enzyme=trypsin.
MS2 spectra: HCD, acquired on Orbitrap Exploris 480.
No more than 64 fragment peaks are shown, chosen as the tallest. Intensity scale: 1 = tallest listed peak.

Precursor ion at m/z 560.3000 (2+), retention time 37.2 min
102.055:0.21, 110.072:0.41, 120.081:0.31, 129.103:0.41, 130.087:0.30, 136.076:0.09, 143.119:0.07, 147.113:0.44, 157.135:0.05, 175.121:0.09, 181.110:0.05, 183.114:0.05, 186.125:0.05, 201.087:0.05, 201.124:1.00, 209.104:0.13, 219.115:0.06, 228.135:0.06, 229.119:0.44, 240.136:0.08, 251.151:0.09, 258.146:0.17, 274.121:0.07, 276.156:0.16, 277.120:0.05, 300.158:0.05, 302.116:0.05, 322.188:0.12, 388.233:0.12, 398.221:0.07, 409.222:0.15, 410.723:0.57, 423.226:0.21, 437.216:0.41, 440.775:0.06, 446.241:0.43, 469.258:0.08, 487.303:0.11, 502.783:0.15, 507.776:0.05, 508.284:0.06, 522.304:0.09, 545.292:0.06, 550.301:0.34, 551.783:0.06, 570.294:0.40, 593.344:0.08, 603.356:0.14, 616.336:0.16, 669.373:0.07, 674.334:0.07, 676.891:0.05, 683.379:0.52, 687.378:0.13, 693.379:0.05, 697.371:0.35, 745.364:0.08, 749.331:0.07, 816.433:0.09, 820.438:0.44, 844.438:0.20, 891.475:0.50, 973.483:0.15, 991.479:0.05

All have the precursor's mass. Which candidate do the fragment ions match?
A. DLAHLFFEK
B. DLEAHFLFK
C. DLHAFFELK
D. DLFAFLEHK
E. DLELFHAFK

A, sequence DLAHLFFEK. Number of matched b and y ions: 18 for A, 6 for B, 9 for C, 6 for D and 6 for E.

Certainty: 85%
Not ruled out: DLAHIFFEK, 15%
Identified fragments (top candidate):
y1 +K 147.113
y2 +E 276.156
y3 +F 423.226
y4 +F 570.294
y5 +L 683.379
y6 +H 820.438
y6 2+ 410.723
y7 +A 891.475
y7 2+ 446.241
y8 2+ +L 502.783
b2 +DL 229.119
b3 +A 300.158
b4 +H 437.216
b4 2+ 219.115
b5 +L 550.301
b6 +F 697.371
b7 +F 844.438
b8 +E 973.483
y1-H2O 129.103
y1-NH3 130.087
y2-H2O 258.146
a2 201.124
a4 409.222
a5 522.304
a6 669.373
precursor-NH3 2+ 551.783
int(AH-CO) 181.110
int(AH) 209.104
int(HL) 251.151
int(FE) 277.120
int(LAH) 322.188
int(HLF) 398.221
int(AHLF) 469.258
int(HLFF) 545.292
immonium E 102.055
immonium H 110.072
immonium F 120.081